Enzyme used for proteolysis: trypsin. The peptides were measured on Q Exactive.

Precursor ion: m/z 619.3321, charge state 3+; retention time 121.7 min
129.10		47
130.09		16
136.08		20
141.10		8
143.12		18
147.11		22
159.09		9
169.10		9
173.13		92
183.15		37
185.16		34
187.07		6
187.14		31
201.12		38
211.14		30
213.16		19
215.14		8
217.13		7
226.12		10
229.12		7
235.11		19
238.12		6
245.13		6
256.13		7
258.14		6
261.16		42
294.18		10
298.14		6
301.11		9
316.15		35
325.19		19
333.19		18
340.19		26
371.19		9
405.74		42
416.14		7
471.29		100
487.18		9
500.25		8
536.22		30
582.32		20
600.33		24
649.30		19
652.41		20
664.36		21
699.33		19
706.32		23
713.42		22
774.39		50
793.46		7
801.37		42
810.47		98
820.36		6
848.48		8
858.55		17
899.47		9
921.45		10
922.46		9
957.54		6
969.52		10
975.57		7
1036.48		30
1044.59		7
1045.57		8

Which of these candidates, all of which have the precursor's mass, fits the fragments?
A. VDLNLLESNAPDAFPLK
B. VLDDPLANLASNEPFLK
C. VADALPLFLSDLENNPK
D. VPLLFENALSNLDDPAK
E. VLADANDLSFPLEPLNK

E, which is VLADANDLSFPLEPLNK.

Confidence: high, 99%
Fragment assignments: 129.10 (y(1)-18); 130.09 (y(1)-17); 147.11 (y(1)); 185.16 (a(2)); 213.16 (b(2)); 261.16 (y(2)); 298.14 (DLS-18 internal); 301.11 (DAN internal); 316.15 (DLS internal); 325.19 (PLN internal); 340.19 (PLE internal); 371.19 (LADA internal); 405.74 (y(7)^2+); 416.14 (DAND internal); 471.29 (y(4)); 582.32 (y(5)-18); 600.33 (y(5)); 664.36 (PLEPLN internal); 699.33 (b(7)); 713.42 (y(6)); 810.47 (y(7)); 957.54 (y(8))